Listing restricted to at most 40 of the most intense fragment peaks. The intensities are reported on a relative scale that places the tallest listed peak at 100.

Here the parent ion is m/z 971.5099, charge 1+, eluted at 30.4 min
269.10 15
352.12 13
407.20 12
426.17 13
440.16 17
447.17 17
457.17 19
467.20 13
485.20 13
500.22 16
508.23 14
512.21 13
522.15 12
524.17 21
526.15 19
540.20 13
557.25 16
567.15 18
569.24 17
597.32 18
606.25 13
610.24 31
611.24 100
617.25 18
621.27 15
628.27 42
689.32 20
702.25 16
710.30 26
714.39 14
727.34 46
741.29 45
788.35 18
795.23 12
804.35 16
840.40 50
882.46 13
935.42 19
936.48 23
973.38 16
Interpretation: QENANAVLL [95%]
PTMs: none | Monoisotopic mass: 970.5084 Da | Precursor mass error: -5.9 ppm | Matched intensity: 41% | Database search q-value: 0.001 | Protein match: Paraneoplastic antigen Ma2 (PNMA2, Q9UL42) | Location: 59-67 | Neutral mass: 970.503 Da
Fragment assignments: 426.17 [b4-17], 540.20 [b5-17], 557.25 [b5], 610.24 [b6-18], 611.24 [b6-17], 628.27 [b6], 710.30 [b7-17], 714.39 [y7], 727.34 [b7], 840.40 [b8]

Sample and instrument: The biological material was derived from Homo sapiens. The sample: material: pleural effusion cells; clinical group: epithelioid malignant pleural mesothelioma; extract: HLA class I peptides (W6/32 immunoprecipitation). No protease was used to prepare these peptides. Measured on Bruker Daltonics timsTOF series.